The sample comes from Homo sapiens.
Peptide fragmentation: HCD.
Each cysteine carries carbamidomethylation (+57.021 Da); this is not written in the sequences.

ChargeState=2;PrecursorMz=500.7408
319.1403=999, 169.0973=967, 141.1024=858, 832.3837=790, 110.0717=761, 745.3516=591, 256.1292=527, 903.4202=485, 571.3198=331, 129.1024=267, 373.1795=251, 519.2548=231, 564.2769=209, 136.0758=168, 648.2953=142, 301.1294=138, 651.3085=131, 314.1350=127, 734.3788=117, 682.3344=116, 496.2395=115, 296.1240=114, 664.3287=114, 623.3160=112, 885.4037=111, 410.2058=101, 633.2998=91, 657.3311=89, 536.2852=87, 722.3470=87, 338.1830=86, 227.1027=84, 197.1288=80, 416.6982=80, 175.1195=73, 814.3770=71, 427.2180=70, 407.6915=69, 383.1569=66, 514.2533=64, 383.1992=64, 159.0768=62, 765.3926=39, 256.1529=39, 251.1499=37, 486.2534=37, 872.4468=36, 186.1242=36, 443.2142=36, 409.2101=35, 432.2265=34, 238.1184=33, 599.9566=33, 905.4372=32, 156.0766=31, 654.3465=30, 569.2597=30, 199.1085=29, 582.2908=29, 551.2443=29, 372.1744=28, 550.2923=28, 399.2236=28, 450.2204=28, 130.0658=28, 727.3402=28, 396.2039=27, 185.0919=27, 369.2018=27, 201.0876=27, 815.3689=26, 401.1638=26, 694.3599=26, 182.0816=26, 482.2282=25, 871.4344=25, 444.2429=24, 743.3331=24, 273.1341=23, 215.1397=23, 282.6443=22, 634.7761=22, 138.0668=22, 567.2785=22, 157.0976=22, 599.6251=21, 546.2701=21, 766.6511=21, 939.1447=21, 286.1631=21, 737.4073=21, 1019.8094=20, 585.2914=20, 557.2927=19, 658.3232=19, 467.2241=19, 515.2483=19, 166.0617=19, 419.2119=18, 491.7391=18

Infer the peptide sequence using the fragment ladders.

Precursor: m/z 500.7408; charge: 2+; neutral mass: 999.467 Da.

y ladder from the C-terminus, baseline water + proton = 19.018:
y1 182.0816: +163.0638 = Y
y2 319.1403: +137.0587 = H
y3 432.2265: +113.0862 = L/I
y4 519.2548: +87.0283 = S
y5 648.2953: +129.0405 = E
y6 745.3516: +97.0563 = P
y7 832.3837: +87.0321 = S
y8 903.4202: +71.0365 = A
Last y ion to whole peptide (MH+): 97.05 = P

b series, read from the N-terminus, starting from a proton (1.007):
b2 169.0973: +168.0900 = possibly A + P (order not shown)
b3 256.1292: +87.0319 = S
b5 482.2282: +226.0990 = possibly E + P (order not shown)
b6 569.2597: +87.0315 = S
b7 682.3344: +113.0747 = L/I
Delta (MH+ - H2O - last b): 300.13 = possibly H + Y, or N + W (order not shown)

Result: PASPESLHY, 999.466 Da (calculated). The masses do not tell L from I, so that choice is not read from the ladders.

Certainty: 99%
Peak labels: 182.0816 -> y1, 319.1403 -> y2, 432.2265 -> y3, 519.2548 -> y4, 648.2953 -> y5, 745.3516 -> y6, 373.1795 -> y6(2+), 832.3837 -> y7, 416.6982 -> y7(2+), 903.4202 -> y8, 169.0973 -> b2, 256.1292 -> b3, 482.2282 -> b5, 569.2597 -> b6, 682.3344 -> b7, 410.2058 -> b8(2+), 301.1294 -> y2-18, 727.3402 -> y6-18, 814.3770 -> y7-18, 407.6915 -> y7-18(2+), 885.4037 -> y8-18, 443.2142 -> y8-18(2+), 238.1184 -> b3-18, 551.2443 -> b6-18, 664.3287 -> b7-18, 141.1024 -> a2, 654.3465 -> a7, 491.7391 -> precursor-18(2+), 157.0976 -> internal-SP-28, 159.0768 -> internal-AS, 185.0919 -> internal-SP, 199.1085 -> internal-PE-28, 227.1027 -> internal-PE, 251.1499 -> internal-LH, 296.1240 -> internal-SPE-18, 314.1350 -> internal-SPE, 338.1830 -> internal-SLH, 401.1638 -> internal-SPES, 427.2180 -> internal-PESL, 467.2241 -> internal-ESLH, 564.2769 -> internal-PESLH, 110.0717 -> immonium H, 136.0758 -> immonium Y